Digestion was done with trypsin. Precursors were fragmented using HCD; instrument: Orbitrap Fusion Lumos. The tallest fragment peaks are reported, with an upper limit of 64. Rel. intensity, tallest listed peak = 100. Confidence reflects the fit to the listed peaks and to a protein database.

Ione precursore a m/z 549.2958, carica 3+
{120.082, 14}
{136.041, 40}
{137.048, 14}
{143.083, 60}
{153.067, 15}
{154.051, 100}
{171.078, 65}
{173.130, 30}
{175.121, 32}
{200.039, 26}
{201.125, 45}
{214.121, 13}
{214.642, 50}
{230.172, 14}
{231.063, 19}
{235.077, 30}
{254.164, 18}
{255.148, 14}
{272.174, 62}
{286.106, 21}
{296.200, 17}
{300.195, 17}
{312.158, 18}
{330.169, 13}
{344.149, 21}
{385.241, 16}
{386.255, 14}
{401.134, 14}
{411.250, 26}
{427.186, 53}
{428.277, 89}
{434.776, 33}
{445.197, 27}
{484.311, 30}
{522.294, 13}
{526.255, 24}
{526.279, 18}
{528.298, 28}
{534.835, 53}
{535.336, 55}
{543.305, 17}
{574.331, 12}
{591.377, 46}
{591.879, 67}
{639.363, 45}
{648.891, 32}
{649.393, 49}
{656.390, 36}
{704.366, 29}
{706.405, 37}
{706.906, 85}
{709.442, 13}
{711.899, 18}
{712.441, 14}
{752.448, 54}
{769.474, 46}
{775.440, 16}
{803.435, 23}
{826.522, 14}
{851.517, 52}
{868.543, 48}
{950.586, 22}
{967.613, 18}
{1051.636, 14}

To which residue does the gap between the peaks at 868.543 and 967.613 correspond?
It works out to 99.070, which fits valine (V) (residue mass 99.068).

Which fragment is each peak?
175.121 y1; 272.174 y2; 428.277 y3; 214.642 y3 2+; 543.305 y4; 656.390 y5; 769.474 y6; 385.241 y6 2+; 868.543 y7; 434.776 y7 2+; 967.613 y8; 484.311 y8 2+; 534.835 y9 2+; 591.377 y10 2+; 648.891 y11 2+; 706.405 y12 2+; 235.077 b2; 254.164 y2-H2O; 255.148 y2-NH3; 411.250 y3-NH3; 526.279 y4-NH3; 639.363 y5-NH3; 752.448 y6-NH3; 851.517 y7-NH3; 950.586 y8-NH3; 1051.636 y9-NH3; 171.078 b2-CH4SO; 286.106 b3-CH4SO; 401.134 b4-CH4SO; 173.130 int TV-CO; 201.125 int TV; 231.063 int DD; 300.195 int TVV; 312.158 int DLT-H2O; 330.169 int DLT; 344.149 int DDL; 445.197 int DDLT; 535.336 y9 2+ isotope; 591.879 y10 2+ isotope; 649.393 y11 2+ isotope

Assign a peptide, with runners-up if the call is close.
#1 SM(+15.99)DDLTVVILDRPR	99%

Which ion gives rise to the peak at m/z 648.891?
m/z 648.891 corresponds to y11 2+, i.e. the last 11 residues (DLTVVILDRPR), charge 2+.

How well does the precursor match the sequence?
Calculation gives m/z 549.2908, hence an error of +9.1 ppm.

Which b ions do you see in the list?
b2.

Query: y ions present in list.
y1, y2, y3, y4, y5, y6, y7, y8, y9, y10, y11 and y12.